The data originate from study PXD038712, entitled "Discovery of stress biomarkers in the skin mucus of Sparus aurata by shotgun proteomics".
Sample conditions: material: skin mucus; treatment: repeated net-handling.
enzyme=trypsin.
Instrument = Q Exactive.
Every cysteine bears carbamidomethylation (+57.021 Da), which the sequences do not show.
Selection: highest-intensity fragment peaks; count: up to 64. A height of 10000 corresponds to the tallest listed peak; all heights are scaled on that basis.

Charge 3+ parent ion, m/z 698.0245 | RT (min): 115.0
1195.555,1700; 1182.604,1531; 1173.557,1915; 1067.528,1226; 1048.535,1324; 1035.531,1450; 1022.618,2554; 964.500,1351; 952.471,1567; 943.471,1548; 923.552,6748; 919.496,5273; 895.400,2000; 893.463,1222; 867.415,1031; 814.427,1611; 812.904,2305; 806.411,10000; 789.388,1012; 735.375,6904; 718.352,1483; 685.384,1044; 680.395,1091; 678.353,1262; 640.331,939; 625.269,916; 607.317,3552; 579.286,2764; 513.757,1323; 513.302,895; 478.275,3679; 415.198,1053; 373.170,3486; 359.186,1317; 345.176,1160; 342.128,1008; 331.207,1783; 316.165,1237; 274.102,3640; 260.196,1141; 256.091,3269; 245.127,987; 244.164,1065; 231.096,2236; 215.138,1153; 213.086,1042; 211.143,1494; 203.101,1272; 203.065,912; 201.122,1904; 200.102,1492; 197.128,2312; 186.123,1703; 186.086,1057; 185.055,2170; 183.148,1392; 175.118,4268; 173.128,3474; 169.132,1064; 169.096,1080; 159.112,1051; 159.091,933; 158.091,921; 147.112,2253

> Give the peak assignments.
175.118,y1+ +R
331.207,y3+ +GV
478.275,y4+ +F
607.317,y5+ +E
735.375,y6+ +Q
806.411,y7+ +A
919.496,y8+ +L
1048.535,y9+ +E
513.302,b5+
685.384,b7+ +AT
814.427,b8+ +E
943.471,b9+ +E
1173.557,b11+ +TE
158.091,y1-NH3+
718.352,y6-NH3+
359.186,y6-H2O++
789.388,y7-NH3+
952.471,y17-H2O++
513.757,b10-H2O++

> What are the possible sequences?
LGKVDATEETELAQEFGVR [99%]
Probably mixed in: DPFHQVLTEQGCVFQER, 3+, precursor 697.33. Ions: b2+ 213.086, y4+ 579.286, b5+ 625.269, y5+ 678.353, y7+ 895.400